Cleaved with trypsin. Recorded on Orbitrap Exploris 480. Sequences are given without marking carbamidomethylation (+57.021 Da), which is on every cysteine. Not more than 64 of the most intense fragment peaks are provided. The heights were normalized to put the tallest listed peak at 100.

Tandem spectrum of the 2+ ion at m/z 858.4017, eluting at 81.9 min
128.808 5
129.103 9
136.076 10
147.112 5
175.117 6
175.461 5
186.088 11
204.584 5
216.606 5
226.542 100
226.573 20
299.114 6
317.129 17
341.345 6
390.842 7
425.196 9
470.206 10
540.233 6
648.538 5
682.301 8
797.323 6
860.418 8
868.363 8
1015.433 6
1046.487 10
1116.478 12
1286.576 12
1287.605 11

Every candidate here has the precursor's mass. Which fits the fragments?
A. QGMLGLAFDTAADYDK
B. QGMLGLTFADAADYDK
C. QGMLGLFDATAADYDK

Selected: B, QGMLGLTFADAADYDK.

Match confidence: 0.99
Assignments: y1-H2O at 129.103, imm. Y at 136.076, y1 at 147.112, b2 at 186.088, b3-H2O at 299.114, b3 at 317.129, y3 at 425.196, b5-NH3 at 470.206, y4 at 540.233, y6 at 682.301, y7 at 797.323, y8 at 868.363, y9 at 1015.433, y10 at 1116.478, y12 at 1286.576